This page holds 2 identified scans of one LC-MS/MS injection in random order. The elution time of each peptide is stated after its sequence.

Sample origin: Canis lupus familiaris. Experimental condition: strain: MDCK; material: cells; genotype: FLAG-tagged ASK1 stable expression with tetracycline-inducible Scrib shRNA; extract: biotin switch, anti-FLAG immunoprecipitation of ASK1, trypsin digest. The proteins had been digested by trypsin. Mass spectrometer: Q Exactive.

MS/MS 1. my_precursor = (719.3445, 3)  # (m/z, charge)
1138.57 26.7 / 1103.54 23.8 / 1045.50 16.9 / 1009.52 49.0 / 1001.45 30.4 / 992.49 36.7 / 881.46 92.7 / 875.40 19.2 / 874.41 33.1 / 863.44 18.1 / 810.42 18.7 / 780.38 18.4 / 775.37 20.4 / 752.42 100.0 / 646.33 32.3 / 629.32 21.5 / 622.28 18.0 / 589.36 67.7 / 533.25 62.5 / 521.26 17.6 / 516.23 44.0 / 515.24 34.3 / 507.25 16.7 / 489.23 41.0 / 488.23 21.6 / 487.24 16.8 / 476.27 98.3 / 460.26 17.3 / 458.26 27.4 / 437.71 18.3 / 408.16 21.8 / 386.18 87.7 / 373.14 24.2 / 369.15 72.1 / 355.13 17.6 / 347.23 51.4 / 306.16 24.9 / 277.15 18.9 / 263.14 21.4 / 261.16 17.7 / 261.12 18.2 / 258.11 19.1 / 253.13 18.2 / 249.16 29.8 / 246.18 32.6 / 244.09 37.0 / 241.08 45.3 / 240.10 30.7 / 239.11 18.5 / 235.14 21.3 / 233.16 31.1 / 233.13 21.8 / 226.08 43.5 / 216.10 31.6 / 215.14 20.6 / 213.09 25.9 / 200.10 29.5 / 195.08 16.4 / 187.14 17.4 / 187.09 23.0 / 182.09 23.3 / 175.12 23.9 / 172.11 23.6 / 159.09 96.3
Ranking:
* QAWFIENEEQEYIETVK | 0.99
Peaks accounted for: 159.09 immonium W | 172.11 a2 | 182.09 b2-H2O | 200.10 b2 | 216.10 int(EN-CO) | 226.08 int(EN-H2O) | 233.16 int(FI-CO) | 240.10 int(EQ-H2O) | 244.09 int(EN) | 246.18 y2 | 249.16 int(YI-CO) | 258.11 int(EQ) | 261.16 int(FI) | 277.15 int(YI) | 347.23 y3 | 355.13 int(ENE-H2O) | 369.15 b3-NH3 | 373.14 int(ENE) | 386.18 b3 | 458.26 y4-H2O | 476.27 y4 | 515.24 b4-H2O | 516.23 b4-NH3 | 533.25 b4 | 589.36 y5 | 646.33 b5 | 752.42 y6 | 775.37 b6 | 863.44 y7-H2O | 881.46 y7 | 992.49 y8-NH3 | 1001.45 b8-NH3 | 1009.52 y8 | 1138.57 y9
Retention time: 64.2 min

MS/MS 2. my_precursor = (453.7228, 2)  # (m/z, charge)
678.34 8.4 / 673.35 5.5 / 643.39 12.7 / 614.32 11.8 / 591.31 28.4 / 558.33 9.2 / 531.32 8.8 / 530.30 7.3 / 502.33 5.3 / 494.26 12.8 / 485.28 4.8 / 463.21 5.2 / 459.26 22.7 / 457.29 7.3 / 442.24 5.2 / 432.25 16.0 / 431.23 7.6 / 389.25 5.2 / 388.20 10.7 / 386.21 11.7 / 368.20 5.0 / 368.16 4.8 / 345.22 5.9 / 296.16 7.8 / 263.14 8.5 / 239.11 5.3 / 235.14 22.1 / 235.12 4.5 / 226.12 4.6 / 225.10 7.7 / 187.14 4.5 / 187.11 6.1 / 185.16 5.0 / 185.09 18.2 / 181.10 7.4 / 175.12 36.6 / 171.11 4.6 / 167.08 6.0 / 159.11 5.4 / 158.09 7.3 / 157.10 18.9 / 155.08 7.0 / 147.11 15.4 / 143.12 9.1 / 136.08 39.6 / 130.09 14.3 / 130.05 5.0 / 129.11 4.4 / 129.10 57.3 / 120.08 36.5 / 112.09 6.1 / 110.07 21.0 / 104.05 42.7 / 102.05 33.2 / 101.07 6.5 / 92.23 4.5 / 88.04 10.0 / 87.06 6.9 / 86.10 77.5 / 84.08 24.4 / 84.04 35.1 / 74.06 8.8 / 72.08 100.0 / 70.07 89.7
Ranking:
* MPSPPSYK | 0.99
Peaks accounted for: 70.07 immonium P | 84.08 immonium K-NH3 | 104.05 immonium M | 129.10 y1-H2O | 130.09 y1-NH3 | 136.08 immonium Y | 147.11 y1 | 296.16 y5 2+ | 388.20 y7 2+ | 494.26 y4 | 591.31 y5 | 678.34 y6
Retention time: 19.8 min